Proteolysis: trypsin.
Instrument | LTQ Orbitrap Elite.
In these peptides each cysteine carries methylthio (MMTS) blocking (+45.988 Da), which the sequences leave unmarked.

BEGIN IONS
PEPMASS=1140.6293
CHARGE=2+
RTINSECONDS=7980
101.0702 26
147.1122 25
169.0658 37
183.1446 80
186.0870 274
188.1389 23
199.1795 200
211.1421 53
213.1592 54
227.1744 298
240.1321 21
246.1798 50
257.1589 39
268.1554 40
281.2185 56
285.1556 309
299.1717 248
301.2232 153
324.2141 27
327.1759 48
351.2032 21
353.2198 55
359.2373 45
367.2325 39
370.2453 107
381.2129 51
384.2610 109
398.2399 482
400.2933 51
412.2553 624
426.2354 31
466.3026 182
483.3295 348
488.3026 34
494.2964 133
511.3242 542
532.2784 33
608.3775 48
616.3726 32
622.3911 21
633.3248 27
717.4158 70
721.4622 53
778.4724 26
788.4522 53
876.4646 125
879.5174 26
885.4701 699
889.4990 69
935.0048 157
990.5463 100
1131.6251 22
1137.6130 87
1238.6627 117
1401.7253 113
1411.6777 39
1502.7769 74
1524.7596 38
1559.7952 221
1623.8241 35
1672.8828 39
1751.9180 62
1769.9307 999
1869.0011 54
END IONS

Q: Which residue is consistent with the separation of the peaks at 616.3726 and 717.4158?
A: The gap amounts to 101.0432; the matching residue is threonine (T) at residue mass 101.0477.

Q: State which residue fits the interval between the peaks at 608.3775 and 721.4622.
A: The gap amounts to 113.0847; the matching residue is leucine or isoleucine (L/I) at residue mass 113.0841.

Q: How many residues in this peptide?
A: Peptide length = 21 residues.

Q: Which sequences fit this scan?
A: LIGQVPIGTYTFTTATQEIVK
Posterior probability: 99%

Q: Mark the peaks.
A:
ion	m/z
y_16	1769.9307
y_16^2	885.4701
b_4	412.2553
b_5	511.3242
int. IGQV	398.2399
a_5	483.3295
int. GQV	285.1556
b_2	227.1744
int. GQ	186.0870
int. IGQ	299.1717
y_14	1559.7952
a_2	199.1795
y_17^2	935.0048
b_5-NH3	494.2964
y_16-H2O^2	876.4646
y_11	1238.6627
y_12	1401.7253
a_4	384.2610
y_9	990.5463
y_10	1137.6130
y_13	1502.7769
y_6	717.4158
y_8	889.4990
y_16-H2O	1751.9180
y_17	1869.0011
int. IV	213.1592
y_7	788.4522
b_7	721.4622
int. PI	211.1421
y_2	246.1798
b_6	608.3775
y_15	1672.8828
int. VPIG	367.2325
y_4	488.3026
int. PIGTY	532.2784
y_5	616.3726
int. PIGTYT	633.3248
imm(Q)	101.0702
y_1	147.1122
precursor-H2O^2	1131.6251